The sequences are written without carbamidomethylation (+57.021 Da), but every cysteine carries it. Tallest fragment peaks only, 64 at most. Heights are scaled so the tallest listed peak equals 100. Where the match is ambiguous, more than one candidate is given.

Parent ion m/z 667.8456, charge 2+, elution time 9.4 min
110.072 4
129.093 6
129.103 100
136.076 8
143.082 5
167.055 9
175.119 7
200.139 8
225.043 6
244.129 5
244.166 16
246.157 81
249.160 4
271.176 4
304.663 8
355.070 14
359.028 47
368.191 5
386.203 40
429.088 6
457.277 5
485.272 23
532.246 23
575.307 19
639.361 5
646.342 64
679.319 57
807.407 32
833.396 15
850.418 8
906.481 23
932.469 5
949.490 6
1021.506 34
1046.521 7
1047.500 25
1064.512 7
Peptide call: AAKDVK[+43.0058]FGNDAR 90%
Mods: carbamylation on K6; Molecular formula: C56H91N19O19; Mass error: +2.1 ppm; Intensity explained: 44%; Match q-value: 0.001; Measured neutral mass: 1333.677 Da; Stretches of unproven order: G8-D10
Peak annotations:
- y1, 175.119
- y2, 246.157
- y5, 532.246
- y6, 679.319
- y7, 850.418
- y8, 949.490
- y9, 1064.512
- b2, 143.082
- b3, 271.176
- b4, 386.203
- b5, 485.272
- y7-NH3, 833.396
- y8-NH3, 932.469
- y9-NH3, 1047.500
- b4-H2O, 368.191
- a5, 457.277
- internal AK, 200.139
- internal KD, 244.129

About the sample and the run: Proteolysis was carried out with trypsin. Mass spectrometer Q Exactive, fragmentation HCD.